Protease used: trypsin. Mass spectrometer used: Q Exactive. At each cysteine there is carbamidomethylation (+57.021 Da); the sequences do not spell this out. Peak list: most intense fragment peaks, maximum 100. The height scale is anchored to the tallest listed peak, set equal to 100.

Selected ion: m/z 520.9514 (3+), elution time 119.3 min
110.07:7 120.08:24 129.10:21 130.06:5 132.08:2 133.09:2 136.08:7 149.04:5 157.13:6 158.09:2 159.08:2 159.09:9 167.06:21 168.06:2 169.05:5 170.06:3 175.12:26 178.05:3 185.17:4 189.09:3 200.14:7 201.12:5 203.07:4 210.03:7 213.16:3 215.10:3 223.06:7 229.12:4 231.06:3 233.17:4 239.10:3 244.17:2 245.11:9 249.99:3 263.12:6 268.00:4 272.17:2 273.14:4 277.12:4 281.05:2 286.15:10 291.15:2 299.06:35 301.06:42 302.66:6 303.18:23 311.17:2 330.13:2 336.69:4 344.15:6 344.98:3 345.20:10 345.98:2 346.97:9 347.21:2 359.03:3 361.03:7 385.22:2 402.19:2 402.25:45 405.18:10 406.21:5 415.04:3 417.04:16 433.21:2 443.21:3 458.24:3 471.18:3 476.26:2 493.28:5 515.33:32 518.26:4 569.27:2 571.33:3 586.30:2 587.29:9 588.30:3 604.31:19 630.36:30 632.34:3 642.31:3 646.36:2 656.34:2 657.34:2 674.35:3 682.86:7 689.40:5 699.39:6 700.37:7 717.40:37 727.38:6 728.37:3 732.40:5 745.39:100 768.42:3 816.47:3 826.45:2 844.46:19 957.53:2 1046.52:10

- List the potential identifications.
  AKFEQLVDDLVQR [98%]

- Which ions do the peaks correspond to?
  175.12 (y(1)), 303.18 (y(2)), 402.25 (y(3)), 515.33 (y(4)), 630.36 (y(5)), 745.39 (y(6)), 844.46 (y(7)), 957.53 (y(8)), 200.14 (b(2)), 347.21 (b(3)), 476.26 (b(4)), 604.31 (b(5)), 302.66 (b(5)^2), 717.40 (b(6)), 816.47 (b(7)), 1046.52 (b(9)), 158.09 (y(1)-NH3), 286.15 (y(2)-NH3), 385.22 (y(3)-NH3), 727.38 (y(6)-H2O), 826.45 (y(7)-H2O), 458.24 (b(4)-H2O), 586.30 (b(5)-H2O), 587.29 (b(5)-NH3), 699.39 (b(6)-H2O), 700.37 (b(6)-NH3), 689.40 (a(6)), 185.17 (internal LV-CO), 201.12 (internal DL-CO), 203.07 (internal DD-CO), 213.16 (internal LV), 215.10 (internal VD), 229.12 (internal DL), 231.06 (internal DD), 277.12 (internal FE), 330.13 (internal VDD), 344.15 (internal DDL), 405.18 (internal FEQ), 443.21 (internal LVDD), 518.26 (internal FEQL), 120.08 (imm. F)

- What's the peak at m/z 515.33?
  That peak, m/z 515.33, is y(4): the last 4 residues (LVQR), charge 1+.